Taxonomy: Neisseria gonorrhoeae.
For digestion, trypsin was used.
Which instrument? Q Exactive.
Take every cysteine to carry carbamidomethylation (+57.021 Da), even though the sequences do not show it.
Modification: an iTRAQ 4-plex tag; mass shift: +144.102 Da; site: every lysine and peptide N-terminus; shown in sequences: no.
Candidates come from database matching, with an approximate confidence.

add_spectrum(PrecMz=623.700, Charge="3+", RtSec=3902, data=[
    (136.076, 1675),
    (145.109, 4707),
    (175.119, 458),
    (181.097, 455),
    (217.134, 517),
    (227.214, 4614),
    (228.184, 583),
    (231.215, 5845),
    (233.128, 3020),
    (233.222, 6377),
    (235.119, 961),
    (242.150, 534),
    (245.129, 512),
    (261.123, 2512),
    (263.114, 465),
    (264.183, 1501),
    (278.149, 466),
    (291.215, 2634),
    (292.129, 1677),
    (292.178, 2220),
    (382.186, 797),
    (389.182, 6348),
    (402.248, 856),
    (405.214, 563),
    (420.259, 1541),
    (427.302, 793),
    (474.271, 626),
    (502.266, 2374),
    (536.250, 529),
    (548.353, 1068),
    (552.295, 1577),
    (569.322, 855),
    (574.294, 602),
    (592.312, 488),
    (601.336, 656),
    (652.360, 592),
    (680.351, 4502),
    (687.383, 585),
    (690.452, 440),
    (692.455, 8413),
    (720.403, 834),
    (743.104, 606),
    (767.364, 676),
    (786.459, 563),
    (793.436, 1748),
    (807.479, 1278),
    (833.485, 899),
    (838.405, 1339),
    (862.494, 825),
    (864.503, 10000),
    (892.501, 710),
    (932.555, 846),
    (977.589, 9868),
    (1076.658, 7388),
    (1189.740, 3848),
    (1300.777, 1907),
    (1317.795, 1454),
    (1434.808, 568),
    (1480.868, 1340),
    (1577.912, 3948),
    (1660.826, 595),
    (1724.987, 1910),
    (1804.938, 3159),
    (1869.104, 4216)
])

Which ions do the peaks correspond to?
291.22: y1 +K, 420.26: y2 +E, 692.46: y3 +K, 807.48: y4 +D, 864.50: y5 +G, 977.59: y6 +I, 1076.66: y7 +V, 1189.74: y8 +I, 1317.80: y9 +Q, 1480.87: y10 +Y, 1577.91: y11 +P, 292.18: b1 +F, 552.30: b3 +PY, 680.35: b4 +Q, 793.44: b5 +I, 892.50: b6 +V, 402.25: y2-H2O, 1300.78: y9-NH3, 264.18: a1, 652.36: a4, 233.13: int. PY-CO, 242.15: int. QI, 261.12: int. PY, 292.13: int. YQ, 389.18: int. PYQ, 405.21: int. YQI, 502.27: int. PYQI, 574.29: int. GDKE, 601.34: int. PYQIV, 136.08: immonium Y, 145.11: cleaved tag

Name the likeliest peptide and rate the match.
FPYQIVIGDKEK - 0.99

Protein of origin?
Threonine--tRNA ligase (thrS, Q5F9U4), residues 589 to 600.

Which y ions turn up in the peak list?
y1, y2, y3, y4, y5, y6, y7, y8, y9, y10 and y11.